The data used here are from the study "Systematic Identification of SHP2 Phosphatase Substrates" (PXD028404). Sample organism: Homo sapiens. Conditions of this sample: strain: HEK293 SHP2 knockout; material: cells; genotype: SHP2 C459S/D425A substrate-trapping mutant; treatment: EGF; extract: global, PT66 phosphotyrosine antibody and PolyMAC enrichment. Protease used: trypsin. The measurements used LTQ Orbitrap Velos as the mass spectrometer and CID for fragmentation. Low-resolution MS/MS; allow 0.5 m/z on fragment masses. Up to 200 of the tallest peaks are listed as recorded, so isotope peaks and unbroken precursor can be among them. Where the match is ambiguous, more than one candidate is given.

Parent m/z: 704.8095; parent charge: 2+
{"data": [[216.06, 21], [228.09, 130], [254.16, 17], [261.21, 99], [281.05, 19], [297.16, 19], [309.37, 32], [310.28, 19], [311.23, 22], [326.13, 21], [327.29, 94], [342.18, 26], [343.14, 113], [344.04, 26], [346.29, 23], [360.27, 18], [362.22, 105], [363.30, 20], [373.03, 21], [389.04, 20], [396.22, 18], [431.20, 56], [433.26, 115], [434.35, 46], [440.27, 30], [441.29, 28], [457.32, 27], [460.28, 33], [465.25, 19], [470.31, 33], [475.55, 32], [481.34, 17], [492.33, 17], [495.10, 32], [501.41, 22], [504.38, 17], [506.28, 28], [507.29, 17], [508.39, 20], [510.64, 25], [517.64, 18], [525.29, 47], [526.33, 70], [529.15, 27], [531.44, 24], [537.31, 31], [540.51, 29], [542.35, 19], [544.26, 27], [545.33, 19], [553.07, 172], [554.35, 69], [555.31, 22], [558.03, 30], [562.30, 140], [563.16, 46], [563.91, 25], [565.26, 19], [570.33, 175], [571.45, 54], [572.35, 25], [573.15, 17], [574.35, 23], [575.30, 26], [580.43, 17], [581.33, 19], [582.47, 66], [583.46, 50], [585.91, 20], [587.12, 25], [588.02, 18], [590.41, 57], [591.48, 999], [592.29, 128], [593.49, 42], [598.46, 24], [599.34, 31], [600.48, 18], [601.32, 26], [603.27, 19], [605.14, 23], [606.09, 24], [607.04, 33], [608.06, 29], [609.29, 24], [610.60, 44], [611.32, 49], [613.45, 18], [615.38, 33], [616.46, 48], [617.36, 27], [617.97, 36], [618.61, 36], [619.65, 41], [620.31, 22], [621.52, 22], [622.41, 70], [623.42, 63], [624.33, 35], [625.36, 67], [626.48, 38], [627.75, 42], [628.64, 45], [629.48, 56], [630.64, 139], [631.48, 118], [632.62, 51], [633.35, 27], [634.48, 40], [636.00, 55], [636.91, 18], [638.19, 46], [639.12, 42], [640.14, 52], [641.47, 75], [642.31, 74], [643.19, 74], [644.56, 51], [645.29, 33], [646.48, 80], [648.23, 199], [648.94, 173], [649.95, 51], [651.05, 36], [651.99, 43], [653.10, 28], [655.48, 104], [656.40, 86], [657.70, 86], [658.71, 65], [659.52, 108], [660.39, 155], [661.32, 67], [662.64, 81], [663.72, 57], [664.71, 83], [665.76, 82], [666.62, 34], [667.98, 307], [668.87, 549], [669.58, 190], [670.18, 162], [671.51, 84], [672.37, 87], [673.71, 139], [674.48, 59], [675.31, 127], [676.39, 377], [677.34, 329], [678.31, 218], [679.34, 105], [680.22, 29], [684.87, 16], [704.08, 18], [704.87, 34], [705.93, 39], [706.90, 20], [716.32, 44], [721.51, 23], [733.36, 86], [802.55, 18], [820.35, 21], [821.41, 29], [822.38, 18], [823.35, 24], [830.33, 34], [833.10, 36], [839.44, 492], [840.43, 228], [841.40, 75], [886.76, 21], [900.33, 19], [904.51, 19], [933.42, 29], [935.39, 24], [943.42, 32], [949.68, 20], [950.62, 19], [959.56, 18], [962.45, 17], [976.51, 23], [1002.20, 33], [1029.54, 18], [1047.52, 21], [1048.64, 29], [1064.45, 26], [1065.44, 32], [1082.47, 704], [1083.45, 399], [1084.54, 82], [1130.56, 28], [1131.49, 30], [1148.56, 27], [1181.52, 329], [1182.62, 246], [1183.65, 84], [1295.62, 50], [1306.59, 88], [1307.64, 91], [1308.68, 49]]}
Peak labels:
228.09 → b2
261.21 → y3
327.29 → b3
362.22 → y4
363.30 → y4 13C
433.26 → y5
434.35 → y5 13C
562.30 → y6
563.16 → y6 13C
570.33 → b4
571.45 → b4 13C
591.48 → y10²⁺
648.23 → y11²⁺
676.39 → y7
716.32 → b5-NH3
733.36 → b5
821.41 → y8-H2O
830.33 → b6-NH3
839.44 → y8
840.43 → y8 13C
976.51 → b7
1047.52 → b8
1064.45 → y9-H2O
1065.44 → y9-NH3
1082.47 → y9
1083.45 → y9 13C
1130.56 → b9-H2O
1131.49 → b9-NH3
1148.56 → b9
1181.52 → y10
1182.62 → y10 13C
1295.62 → y11
Putative peptide: INVY(+79.97)YNEATGGK
Estimated confidence: high
Mods: phosphorylation on Y4
Molecular formula: C59H90N15O23P
Calculated mass: 1407.6072 Da
Precursor mass error: -1.9 ppm
Explained intensity: 38%
Backbone bonds with an ion: 9 of 11
Protein: Tubulin beta-4B chain (TUBB4B, P68371)
Organism: Homo sapiens
Observed mass: 1407.604 Da